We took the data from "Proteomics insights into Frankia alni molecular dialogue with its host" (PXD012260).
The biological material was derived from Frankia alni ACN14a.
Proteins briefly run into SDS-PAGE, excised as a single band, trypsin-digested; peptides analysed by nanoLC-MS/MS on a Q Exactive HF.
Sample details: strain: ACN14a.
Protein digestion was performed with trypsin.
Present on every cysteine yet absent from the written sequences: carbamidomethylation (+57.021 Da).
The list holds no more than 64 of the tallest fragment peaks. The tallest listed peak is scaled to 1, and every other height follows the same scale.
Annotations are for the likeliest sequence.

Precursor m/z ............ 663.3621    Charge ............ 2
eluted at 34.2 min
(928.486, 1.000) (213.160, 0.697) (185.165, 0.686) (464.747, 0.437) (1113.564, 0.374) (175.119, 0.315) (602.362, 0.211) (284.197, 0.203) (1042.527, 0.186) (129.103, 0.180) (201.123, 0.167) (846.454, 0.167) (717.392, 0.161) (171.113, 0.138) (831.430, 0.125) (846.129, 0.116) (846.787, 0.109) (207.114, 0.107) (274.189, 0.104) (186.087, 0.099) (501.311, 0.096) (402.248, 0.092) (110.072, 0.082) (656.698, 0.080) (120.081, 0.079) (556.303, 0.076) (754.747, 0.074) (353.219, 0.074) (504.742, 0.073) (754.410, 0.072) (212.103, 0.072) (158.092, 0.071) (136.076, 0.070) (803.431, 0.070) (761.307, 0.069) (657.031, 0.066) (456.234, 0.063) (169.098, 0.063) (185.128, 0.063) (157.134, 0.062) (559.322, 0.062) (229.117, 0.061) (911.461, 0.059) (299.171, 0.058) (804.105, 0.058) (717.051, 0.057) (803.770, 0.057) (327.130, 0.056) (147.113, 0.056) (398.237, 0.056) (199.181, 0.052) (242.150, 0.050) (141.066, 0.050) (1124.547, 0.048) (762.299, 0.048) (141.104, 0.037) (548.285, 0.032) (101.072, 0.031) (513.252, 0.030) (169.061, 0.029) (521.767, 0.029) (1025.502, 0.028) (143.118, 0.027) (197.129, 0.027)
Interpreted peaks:
| m/z | ion |
|---|---|
| 175.12 | y1+ |
| 402.25 | y3+ |
| 501.31 | y4+ |
| 602.36 | y5+ |
| 717.39 | y6+ |
| 831.43 | y7+ |
| 928.49 | y8+ |
| 464.75 | y8++ |
| 1042.53 | y9+ |
| 521.77 | y9++ |
| 1113.56 | y10+ |
| 213.16 | b2+ |
| 284.20 | b3+ |
| 398.24 | b4+ |
| 158.09 | y1-NH3+ |
| 911.46 | y8-NH3+ |
| 456.23 | y8-NH3++ |
| 1025.50 | y9-NH3+ |
| 513.25 | y9-NH3++ |
| 548.29 | y10-H2O++ |
| 185.17 | a2+ |
| 157.13 | LA-CO internal |
| 185.13 | LA internal |
| 186.09 | AN internal |
| 201.12 | TV internal |
| 212.10 | NP internal |
| 299.17 | LAN internal |
| 327.13 | PND internal |
Peptide call: VLANPNDTVNLR
Match confidence: firm
Mods: none; Error: -0.2 ppm; Bonds covered: 9 of 11; Protein's organism: Frankia alni; Precursor neutral mass: 1324.710 Da